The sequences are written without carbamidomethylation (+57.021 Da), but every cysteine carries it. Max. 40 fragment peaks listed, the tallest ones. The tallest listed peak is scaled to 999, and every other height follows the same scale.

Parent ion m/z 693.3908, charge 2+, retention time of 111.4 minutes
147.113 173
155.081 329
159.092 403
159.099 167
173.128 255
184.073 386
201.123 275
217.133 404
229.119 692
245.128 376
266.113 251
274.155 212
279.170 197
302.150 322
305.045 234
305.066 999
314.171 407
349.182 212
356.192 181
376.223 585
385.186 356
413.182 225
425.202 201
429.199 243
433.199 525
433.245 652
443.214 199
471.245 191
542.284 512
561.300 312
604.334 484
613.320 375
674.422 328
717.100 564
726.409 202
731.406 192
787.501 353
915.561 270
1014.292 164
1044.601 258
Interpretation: VEIEAIAVQGPFI, probability 99%
Modified residues: none; Chemical formula: C65H104N14O19; Precursor mass error: +4.9 ppm; Intensity explained: 36%; Backbone bonds with an ion: 9 of 12; Protein match: 2-iminobutanoate/2-iminopropanoate deaminase (Rida, P52760); Location: 121-133
Annotation:
a2	201.123
b2	229.119
y2	279.170
GPF internal	302.150
IEA internal	314.171
AVQG internal	356.192
y3	376.223
y4	433.245
EIEA internal	443.214
b4	471.245
b5	542.284
y5	561.300
b7	726.409
y7	731.406

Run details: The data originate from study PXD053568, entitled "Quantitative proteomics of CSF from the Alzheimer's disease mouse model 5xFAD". Biological source: Mus musculus. The protein sample was treated with trypsin for digestion. Instrument: Q Exactive HF (fragmentation by HCD).